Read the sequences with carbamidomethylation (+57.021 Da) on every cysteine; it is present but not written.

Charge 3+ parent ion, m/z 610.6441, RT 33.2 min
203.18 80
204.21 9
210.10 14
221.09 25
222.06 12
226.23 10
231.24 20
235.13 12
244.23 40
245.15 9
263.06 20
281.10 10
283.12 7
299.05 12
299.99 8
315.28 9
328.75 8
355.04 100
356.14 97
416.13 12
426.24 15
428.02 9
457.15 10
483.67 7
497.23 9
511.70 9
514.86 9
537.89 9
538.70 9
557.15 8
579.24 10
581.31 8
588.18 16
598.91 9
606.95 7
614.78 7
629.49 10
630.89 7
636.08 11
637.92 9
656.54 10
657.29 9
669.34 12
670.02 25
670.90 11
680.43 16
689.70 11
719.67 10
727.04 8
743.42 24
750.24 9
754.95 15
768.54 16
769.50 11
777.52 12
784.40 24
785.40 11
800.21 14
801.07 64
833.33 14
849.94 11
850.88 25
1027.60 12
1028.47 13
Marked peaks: 244.23 [y2], 315.28 [y3], 656.54 [y6], 784.40 [y8], 457.15 [y9^2], 1027.60 [y10], 669.34 [y12^2], 849.94 [y15^2], 231.24 [b2], 226.23 [y2-H2O], 203.18 [a2], 588.18 [y11^2 or b10^2], 785.40 [y8 isotope]
Putative peptide: MVDFYFN[Deamidated]KGAEVIAPK 0.90
PTMs: deamidation on N7; Molecular formula: C86H128N18O24S; Calculated mass: 1828.9070 Da; Mass error: +1.9 ppm; Intensity explained: 24%; From protein: Glutamate dehydrogenase (gdh-1, Q23621); Taxon: Caenorhabditis elegans; Precursor neutral mass: 1828.910 Da

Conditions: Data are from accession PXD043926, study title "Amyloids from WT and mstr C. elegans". The biological material was derived from Caenorhabditis elegans. Sample details: strain: N2; genotype: wild type; material: whole worms; time: young adult; extract: amyloid enrichment (water-recovered, NaCl-precipitated insoluble fraction). Proteins were cut into peptides with trypsin. Run on Orbitrap Fusion Lumos, fragmented with HCD. Fragment tolerance: 0.5 m/z.